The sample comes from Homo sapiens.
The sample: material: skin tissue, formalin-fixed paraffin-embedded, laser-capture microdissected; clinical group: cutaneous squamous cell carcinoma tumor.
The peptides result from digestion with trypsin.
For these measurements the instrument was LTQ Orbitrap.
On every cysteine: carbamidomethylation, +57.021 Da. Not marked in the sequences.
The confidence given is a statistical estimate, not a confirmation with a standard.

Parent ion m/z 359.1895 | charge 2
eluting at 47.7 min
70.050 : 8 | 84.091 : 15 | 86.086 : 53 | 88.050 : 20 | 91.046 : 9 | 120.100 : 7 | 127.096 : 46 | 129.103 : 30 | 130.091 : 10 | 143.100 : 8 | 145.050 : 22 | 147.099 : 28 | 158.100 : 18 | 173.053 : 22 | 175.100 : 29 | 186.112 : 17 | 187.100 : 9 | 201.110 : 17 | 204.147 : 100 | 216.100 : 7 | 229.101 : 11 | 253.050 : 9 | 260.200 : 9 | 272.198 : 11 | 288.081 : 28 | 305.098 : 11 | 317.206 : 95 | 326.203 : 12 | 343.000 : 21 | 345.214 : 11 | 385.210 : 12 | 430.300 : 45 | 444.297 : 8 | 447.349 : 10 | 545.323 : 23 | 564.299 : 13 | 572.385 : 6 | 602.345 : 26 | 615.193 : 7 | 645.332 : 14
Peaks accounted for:
* 129.103 = y1-H2O
* 173.053 = b2
* 288.081 = b3
* 430.300 = y4
* 545.323 = y5
* 602.345 = y6
Peptide: DGDILGK [toss-up]; alternatively DGDGIIK [long shot]